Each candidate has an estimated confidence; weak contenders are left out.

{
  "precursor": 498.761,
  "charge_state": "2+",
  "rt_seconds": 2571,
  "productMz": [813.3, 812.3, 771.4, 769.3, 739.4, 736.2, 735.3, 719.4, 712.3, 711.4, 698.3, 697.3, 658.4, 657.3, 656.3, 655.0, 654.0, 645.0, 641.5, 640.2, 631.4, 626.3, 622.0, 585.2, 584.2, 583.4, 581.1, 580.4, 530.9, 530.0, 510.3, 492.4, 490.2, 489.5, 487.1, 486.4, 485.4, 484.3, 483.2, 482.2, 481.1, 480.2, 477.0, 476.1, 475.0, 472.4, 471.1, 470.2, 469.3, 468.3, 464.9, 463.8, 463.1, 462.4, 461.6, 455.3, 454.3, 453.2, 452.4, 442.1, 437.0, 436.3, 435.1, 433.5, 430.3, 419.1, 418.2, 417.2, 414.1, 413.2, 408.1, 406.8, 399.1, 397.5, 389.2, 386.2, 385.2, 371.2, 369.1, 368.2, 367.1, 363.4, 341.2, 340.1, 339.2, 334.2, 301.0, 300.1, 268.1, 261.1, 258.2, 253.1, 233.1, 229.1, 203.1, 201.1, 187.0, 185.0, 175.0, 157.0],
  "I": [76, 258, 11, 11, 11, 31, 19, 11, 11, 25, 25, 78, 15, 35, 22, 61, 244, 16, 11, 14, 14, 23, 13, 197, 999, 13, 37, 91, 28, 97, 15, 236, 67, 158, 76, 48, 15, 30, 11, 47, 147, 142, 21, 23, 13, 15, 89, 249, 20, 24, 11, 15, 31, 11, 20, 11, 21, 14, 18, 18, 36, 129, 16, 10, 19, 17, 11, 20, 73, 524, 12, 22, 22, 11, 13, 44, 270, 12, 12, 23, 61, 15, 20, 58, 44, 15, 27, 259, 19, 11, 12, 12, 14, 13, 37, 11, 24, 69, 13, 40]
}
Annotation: 340.1 (y3), 487.1 (y4), 584.2 (y5), 697.3 (y6), 812.3 (y7), 185.0 (b2), 300.1 (b3), 413.2 (b4), 657.3 (b6), 157.0 (a2), 385.2 (a4), 489.5 (precursor-H2O 2+), 414.1 (b4 13C), 585.2 (y5 13C), 658.4 (b6 13C), 698.3 (y6 13C), 813.3 (y7 13C)
Call: ALDLPFPSH
Probability: 0.99
Other possibilities: none in contention
Modifications: none | Molecular formula: C47H69N11O13 | Intensity explained: 52% | Backbone bonds with an ion: 5 of 8 | Precursor neutral mass: 995.507 Da | Termini: one end was not made by the enzyme | Order not shown by the fragments: A1-L2, P7-H9

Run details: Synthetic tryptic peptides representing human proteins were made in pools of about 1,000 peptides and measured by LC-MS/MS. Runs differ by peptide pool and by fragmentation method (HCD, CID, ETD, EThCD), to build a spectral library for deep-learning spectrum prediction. Recorded for this sample: run type: standard; material: synthetic tryptic peptide pool. The fragmentation method was CID, and the measurements were made on Orbitrap Fusion ETD. Fragment tolerance: 0.5 m/z. Sample: chemically synthesised peptides.